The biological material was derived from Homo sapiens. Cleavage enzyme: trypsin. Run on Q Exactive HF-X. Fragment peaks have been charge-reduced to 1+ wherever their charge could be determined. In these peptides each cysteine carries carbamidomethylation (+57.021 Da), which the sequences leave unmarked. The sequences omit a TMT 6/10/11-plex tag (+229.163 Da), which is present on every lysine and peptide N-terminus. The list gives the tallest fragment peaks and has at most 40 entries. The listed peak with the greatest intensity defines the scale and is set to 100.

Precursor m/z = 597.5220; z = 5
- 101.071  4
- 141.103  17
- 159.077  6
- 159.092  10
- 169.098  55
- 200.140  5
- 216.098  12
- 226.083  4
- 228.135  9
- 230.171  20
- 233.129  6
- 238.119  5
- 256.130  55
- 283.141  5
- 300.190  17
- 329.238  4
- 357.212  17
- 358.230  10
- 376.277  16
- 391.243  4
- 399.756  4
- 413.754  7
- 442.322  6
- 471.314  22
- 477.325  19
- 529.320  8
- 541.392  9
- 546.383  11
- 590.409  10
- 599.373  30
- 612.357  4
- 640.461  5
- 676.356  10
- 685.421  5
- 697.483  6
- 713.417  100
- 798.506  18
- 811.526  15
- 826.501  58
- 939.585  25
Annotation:
  376.277 y1
  477.325 y2
  590.409 y3
  529.320 b3
  676.356 b4
  612.357 b4-64
  101.071 Imm-Q
  159.092 Imm-W
  230.171 whole tag
Rank 1: LGEM(ox)WNNLNDSEKQPYITK (prob. 90%)
Formula: C124[13C]12H214N29[15N]3O40S; Theoretical neutral mass: 2982.5729 Da; Matched intensity: 15%; Source protein: High mobility group protein B3 (HMGB3, O15347); Protein's organism: Homo sapiens